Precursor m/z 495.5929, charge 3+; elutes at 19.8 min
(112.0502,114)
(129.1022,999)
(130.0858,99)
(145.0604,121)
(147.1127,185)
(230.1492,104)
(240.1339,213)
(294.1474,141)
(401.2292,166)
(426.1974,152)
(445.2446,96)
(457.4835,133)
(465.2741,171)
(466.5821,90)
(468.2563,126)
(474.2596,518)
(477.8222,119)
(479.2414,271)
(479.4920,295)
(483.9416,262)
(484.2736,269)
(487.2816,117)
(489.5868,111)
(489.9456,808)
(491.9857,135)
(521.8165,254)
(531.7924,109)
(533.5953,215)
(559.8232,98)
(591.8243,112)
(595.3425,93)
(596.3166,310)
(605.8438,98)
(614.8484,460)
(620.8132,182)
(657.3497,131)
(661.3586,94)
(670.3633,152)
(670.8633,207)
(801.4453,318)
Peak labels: 147.1127 y1 +K, 294.1474 y2 +M[+15.9949], 445.2446 y8++, 591.8243 y10++ +HR, 670.8633 y12++ +SA, 466.5821 y13+++ +G, 145.0604 b2 +SG, 531.7924 b11++, 596.3166 b12++ +E, 129.1022 y1-H2O, 130.0858 y1-NH3, 230.1492 y2-CH4SO, 559.8232 y10-CH4SO++, 474.2596 prec-CH4SO+++, 489.5868 prec-H2O+++
Peptide: SGSAHRPKAAVEM[+15.9949]K - 0.90
Chemical formula: C61H105N21O20S; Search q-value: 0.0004; Protein: Solute carrier family 2, facilitated glucose transporter member 2 (SLC2A2, P11168); Order not fixed by the main ion series: S3-A4, H5-R6, P7-V11

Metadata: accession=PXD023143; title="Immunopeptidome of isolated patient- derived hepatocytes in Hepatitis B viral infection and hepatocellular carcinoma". The sample was obtained from Homo sapiens. Conditions of this sample: extract: HLA-I bound peptides (immunoprecipitation). Undigested sample; no protease applied. The spectra come from Orbitrap Fusion Lumos, and fragmentation was by HCD.